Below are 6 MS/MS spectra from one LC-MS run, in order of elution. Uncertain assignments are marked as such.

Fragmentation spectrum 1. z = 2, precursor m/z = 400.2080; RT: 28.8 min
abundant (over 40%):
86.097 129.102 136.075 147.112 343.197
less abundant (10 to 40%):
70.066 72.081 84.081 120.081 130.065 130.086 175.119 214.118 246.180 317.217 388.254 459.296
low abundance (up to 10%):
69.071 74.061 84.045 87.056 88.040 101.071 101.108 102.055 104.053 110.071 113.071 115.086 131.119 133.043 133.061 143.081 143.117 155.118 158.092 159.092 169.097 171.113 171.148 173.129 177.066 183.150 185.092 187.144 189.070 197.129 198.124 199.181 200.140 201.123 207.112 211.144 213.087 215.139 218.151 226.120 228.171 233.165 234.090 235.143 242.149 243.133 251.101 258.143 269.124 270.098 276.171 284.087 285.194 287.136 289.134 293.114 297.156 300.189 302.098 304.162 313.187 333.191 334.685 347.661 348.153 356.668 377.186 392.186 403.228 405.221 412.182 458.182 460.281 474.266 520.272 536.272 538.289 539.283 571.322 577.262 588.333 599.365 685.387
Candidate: no reliable match

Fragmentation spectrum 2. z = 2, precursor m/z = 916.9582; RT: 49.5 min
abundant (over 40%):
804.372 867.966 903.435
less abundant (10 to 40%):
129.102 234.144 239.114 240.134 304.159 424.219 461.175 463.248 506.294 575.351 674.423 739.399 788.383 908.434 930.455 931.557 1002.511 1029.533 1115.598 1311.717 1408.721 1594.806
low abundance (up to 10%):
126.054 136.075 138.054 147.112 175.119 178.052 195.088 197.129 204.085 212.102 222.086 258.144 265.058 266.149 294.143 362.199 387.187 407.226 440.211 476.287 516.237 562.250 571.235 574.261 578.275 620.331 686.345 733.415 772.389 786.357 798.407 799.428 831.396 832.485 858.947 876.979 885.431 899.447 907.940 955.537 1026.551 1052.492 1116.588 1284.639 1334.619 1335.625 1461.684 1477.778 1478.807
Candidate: THPNVEEAGVIGIPDER
Probability: 0.90
Calculated monoisotopic mass: 1831.9064 Da
Identified fragments:
175.12: y1+
239.11: b2+
304.16: y2+
516.24: y4+
686.35: y6+
799.43: y7+
907.94: precursor-H2O++
908.43: precursor-NH3++
1026.55: y10+
1284.64: y12+
1594.81: y15+

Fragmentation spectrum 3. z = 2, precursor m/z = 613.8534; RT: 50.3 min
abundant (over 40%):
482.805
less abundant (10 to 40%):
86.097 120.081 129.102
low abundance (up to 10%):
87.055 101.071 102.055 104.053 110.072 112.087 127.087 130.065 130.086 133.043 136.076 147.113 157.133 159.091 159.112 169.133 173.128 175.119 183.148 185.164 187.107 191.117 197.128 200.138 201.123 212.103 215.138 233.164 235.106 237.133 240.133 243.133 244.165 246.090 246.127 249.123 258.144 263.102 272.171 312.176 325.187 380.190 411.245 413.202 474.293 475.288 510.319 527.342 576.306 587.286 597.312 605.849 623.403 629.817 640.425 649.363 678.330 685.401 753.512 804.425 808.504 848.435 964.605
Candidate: FDPNLIVRPR
Probability: 0.99
Calculated monoisotopic mass: 1225.6931 Da
Identified fragments:
86.10: L/I immonium
87.06: N immonium
112.09: R-NH3 immonium
120.08: F immonium
175.12: y1+
212.10: internal-PN
235.11: a2+
263.10: b2+
272.17: y2+
325.19: internal-PNL
411.25: y3-NH3+
474.29: y8-NH3++
482.81: y8++
510.32: y4-NH3+
527.34: y4+
587.29: b5+
623.40: y5-NH3+
640.43: y5+
753.51: y6+
964.61: y8+

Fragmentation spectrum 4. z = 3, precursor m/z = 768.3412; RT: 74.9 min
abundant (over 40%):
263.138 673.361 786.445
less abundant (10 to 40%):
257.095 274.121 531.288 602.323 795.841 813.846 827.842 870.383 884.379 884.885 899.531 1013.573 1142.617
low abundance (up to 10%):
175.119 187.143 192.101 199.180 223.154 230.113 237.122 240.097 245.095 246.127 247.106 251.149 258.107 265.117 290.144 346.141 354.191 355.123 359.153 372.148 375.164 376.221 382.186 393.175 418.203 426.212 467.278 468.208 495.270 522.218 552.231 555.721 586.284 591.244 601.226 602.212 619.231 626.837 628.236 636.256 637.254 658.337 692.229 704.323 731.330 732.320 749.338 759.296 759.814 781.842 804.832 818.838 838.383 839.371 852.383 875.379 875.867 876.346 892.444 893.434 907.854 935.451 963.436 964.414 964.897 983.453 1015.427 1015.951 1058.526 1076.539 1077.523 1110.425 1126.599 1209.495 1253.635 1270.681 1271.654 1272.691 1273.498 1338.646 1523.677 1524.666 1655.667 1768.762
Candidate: IC[Carbamidomethyl]PM[Oxidation]TGC[Carbamidomethyl]EPSPHYPFHIPF
Probability: 0.60
Identified fragments:
246.13: a2+
263.14: y2+
274.12: b2+
376.22: y3+
495.27: y4-H2O+
964.41: b16++
1338.65: y11+

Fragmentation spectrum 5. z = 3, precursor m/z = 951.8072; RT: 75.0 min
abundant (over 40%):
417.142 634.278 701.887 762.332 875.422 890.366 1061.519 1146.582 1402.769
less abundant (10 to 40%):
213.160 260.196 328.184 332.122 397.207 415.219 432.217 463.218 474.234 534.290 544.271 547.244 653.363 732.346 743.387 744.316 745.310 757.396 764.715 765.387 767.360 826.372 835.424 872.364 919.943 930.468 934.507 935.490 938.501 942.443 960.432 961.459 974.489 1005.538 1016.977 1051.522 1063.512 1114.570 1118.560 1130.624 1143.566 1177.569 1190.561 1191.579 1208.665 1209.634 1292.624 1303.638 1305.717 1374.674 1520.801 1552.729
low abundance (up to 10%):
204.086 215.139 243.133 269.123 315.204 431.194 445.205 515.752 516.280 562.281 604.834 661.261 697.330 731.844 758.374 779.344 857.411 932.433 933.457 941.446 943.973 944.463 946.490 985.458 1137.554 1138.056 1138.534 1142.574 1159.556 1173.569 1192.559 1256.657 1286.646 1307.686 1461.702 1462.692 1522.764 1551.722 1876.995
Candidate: IVDSFPGM[Oxidation]DPFTQPPPSAHTEAAAILK
Probability: 0.90
Calculated monoisotopic mass: 2852.4055 Da
Identified fragments:
213.16: b2+
260.20: y2+
328.18: b3+
397.21: b4-H2O+
415.22: b4+
417.14: internal-PGM[Oxidation]D
474.23: internal-PFTQ
534.29: a5+
544.27: b5-H2O+
562.28: b5+
604.83: y12++
653.36: y13++
661.26: internal-PGM[Oxidation]DPF
701.89: y14++
757.40: y15-NH3++
938.50: y18++
1137.55: y22-H2O++
1138.06: y22-NH3++
1208.67: y12+
1305.72: y13+
1402.77: y14+
Likely also present: VLHVEQEVAGDDTSALESVLQSDQER (3+), giving y3+ 432.22, y4+ 547.24, y5+ 634.28, y6+ 762.33, y7+ 875.42, y8+ 974.49, b9+ 1005.54, y9+ 1061.52, y10+ 1190.56, b15+ 1551.72

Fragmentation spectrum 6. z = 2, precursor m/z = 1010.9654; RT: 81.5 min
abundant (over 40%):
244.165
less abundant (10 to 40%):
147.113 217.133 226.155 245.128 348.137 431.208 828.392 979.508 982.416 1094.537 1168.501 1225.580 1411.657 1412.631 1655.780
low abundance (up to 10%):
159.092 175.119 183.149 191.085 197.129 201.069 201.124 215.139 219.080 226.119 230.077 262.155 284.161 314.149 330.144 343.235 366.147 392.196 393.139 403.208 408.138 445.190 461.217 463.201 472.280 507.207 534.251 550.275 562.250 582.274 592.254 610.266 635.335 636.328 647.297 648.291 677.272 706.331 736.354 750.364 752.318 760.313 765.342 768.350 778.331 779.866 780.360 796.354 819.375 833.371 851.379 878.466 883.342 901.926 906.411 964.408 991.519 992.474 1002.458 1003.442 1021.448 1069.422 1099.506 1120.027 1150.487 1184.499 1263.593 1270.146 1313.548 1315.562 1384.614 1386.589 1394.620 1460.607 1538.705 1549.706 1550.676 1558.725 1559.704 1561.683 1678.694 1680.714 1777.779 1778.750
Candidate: MSFPFWMDTKDYEVPK
Probability: 0.99
Calculated monoisotopic mass: 2019.9111 Da
Identified fragments:
147.11: y1+
159.09: W immonium
191.09: a2+
197.13: internal-VP
201.07: b2-H2O+
217.13: internal-FP-CO
219.08: b2+
226.16: y2-H2O+
244.17: y2+
245.13: internal-FP
343.24: y3+
348.14: b3-H2O+
366.15: b3+
392.20: internal-FPF
408.14: internal-DYE
431.21: internal-PFW
445.19: b4-H2O+
463.20: b4+
472.28: y4+
507.21: internal-DYEV
562.25: internal-PFWM
582.27: a5+
592.25: b5-H2O+
610.27: b5+
635.34: y5+
677.27: internal-PFWMD
706.33: y11++
750.36: y6+
768.35: a6+
778.33: b6-H2O+
779.87: y12++
796.35: b6+
828.39: y13++
878.47: y7+
901.93: y14++
979.51: y8+
1002.46: precursor-NH3++
1094.54: y9+
1225.58: y10+
1386.59: b11+
1394.62: y11-NH3+
1411.66: y11+
1558.73: y12+
1655.78: y13+
1678.69: b13+

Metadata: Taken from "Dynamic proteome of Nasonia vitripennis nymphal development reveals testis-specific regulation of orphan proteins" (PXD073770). The sample was taken from Nasonia vitripennis. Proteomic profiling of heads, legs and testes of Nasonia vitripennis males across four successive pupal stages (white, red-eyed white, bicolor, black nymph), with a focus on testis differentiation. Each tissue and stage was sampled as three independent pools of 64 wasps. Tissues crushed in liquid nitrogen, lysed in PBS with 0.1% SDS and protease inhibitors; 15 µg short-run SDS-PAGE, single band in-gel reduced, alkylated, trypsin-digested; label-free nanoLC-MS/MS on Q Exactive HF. The digest was prepared with trypsin. The measurements were made on Q Exactive HF.